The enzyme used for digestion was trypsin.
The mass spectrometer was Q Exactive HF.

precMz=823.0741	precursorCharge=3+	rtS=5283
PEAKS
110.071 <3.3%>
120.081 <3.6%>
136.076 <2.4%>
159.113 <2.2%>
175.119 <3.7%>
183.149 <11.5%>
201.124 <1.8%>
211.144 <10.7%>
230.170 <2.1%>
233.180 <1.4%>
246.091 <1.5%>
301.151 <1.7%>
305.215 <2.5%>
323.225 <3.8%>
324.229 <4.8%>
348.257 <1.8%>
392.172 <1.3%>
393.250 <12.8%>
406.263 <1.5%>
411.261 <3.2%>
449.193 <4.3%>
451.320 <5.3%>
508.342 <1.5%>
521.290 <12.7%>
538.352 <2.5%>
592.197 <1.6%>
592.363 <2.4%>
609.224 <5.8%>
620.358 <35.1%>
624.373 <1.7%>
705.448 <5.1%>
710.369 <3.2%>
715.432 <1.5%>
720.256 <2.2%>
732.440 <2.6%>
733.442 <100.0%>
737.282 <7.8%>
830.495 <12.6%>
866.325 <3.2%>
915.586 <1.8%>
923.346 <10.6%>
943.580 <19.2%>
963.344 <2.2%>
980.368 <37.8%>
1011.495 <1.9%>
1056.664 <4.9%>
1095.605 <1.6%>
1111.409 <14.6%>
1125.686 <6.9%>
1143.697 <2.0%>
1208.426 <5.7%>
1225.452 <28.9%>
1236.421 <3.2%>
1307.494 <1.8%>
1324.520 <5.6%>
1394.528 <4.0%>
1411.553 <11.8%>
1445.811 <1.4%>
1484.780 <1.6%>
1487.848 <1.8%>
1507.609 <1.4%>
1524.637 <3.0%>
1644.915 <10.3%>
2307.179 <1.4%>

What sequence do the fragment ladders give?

Converting the precursor at m/z 823.0741 (3+) to neutral mass gives 2466.200 Da.

Stepping through the y ions from the C-terminus, beginning from water plus a proton (19.018):
y1 175.119: +156.101 = R
y3 392.172: +217.053 = a gap consistent with C(+57.02) + G
y4 449.193: +57.021 = G
y5 609.224: +160.031 = C(+57.02)
y6 737.282: +128.058 = Q
y7 866.325: +129.043 = E
y8 923.346: +57.021 = G
y9 980.368: +57.022 = G
y10 1111.409: +131.041 = M
y11 1225.452: +114.043 = N
y12 1324.520: +99.068 = V
y13 1411.553: +87.033 = S
y14 1524.637: +113.084 = L/I
Gap from the last y ion to MH+: 942.57 = a gap (residues unknown)

The b ladder begins at 1.007 (a proton) and is read from the N-terminus:
b1 406.263: +405.256 = T with the terminal +304.21
b2 521.290: +115.027 = D
b3 620.358: +99.068 = V
b4 733.442: +113.084 = L/I
b5 830.495: +97.053 = P
b6 943.580: +113.085 = L/I
b7 1056.664: +113.084 = L/I
b8 1143.697: +87.033 = S
b 1487.848: +344.151 = a gap (residues unknown)

Together the steps give (tmtpro)-TDVLPLLSVNMGGEQC(cam)G[217.053]R, with each open stretch written as its mass. Each L may be isoleucine.

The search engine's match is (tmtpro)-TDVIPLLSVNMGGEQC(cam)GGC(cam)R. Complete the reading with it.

GC(cam) accounts for the 217.053 gap (calc. 217.052).
Calculated mass 2466.199 Da; observed 2466.200 Da.

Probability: 99%
Identified fragments:
m/z 175.119: y(1)
m/z 183.149: internal IP-CO
m/z 201.124: internal LS
m/z 211.144: internal IP
m/z 246.091: internal NM
m/z 301.151: internal SVN
m/z 305.215: whole tag
m/z 324.229: internal IPL
m/z 392.172: y(3)
m/z 406.263: b(1)
m/z 411.261: internal PLLS
m/z 449.193: y(4)
m/z 521.290: b(2)
m/z 592.197: y(5)-NH3
m/z 592.363: a(3)
m/z 609.224: y(5)
m/z 620.358: b(3)
m/z 624.373: internal PLLSVN
m/z 705.448: a(4)
m/z 715.432: b(4)-H2O
m/z 720.256: y(6)-NH3
m/z 733.442: b(4)
m/z 737.282: y(6)
m/z 830.495: b(5)
m/z 866.325: y(7)
m/z 915.586: a(6)
m/z 923.346: y(8)
m/z 943.580: b(6)
m/z 963.344: y(9)-NH3
m/z 980.368: y(9)
m/z 1056.664: b(7)
m/z 1111.409: y(10)
m/z 1125.686: b(8)-H2O
m/z 1143.697: b(8)
m/z 1208.426: y(11)-NH3
m/z 1225.452: y(11)
m/z 1307.494: y(12)-NH3
m/z 1324.520: y(12)
m/z 1394.528: y(13)-NH3
m/z 1411.553: y(13)
m/z 1487.848: b(11)
m/z 1507.609: y(14)-NH3
m/z 1524.637: y(14)